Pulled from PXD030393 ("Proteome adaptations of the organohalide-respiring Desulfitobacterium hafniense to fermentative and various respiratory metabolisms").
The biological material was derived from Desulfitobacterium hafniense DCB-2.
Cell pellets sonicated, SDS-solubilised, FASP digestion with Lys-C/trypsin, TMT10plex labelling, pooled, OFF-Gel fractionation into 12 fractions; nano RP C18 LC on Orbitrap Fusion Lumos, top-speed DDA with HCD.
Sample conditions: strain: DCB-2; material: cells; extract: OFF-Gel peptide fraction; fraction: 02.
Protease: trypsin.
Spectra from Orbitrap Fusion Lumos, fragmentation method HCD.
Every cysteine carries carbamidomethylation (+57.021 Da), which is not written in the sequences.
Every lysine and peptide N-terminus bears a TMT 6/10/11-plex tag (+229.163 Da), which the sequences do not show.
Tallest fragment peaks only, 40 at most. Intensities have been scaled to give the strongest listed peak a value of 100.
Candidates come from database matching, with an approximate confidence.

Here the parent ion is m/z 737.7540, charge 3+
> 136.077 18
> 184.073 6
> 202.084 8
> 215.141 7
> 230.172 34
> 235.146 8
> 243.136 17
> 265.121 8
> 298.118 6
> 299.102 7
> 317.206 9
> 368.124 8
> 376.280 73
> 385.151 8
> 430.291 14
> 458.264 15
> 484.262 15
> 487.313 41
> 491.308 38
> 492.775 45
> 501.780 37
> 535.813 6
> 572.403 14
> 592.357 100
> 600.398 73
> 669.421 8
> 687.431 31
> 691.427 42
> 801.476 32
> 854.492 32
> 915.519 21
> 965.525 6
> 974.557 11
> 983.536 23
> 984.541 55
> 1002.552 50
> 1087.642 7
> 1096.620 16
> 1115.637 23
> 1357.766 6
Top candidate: SIGISNNSIIEYVTDK
Conf.: 0.99
Other possibilities: nothing close
Precursor mass error: +9.1 ppm
Cleavages seen: 15 of 15
Organism: Desulfitobacterium hafniense
Neutral mass: 2210.240 Da
Interpreted peaks:
ion	m/z
y1	376.28
y2	491.31
y3	592.36
y4	691.43
y5	854.49
y6	983.54
y7	1096.62
b1	317.21
b2	430.29
b3	487.31
b4	600.40
b5	687.43
b6	801.48
b7	915.52
b8	1002.55
b9	1115.64
b11	1357.77
y6-18	965.53
b5-18	669.42
b8-18	984.54
a4	572.40
a8	974.56
a9	1087.64
internal-SN-18	184.07
internal-SN	202.08
internal-IE-28	215.14
internal-IE	243.14
imm(Y)	136.08
intact tag	230.17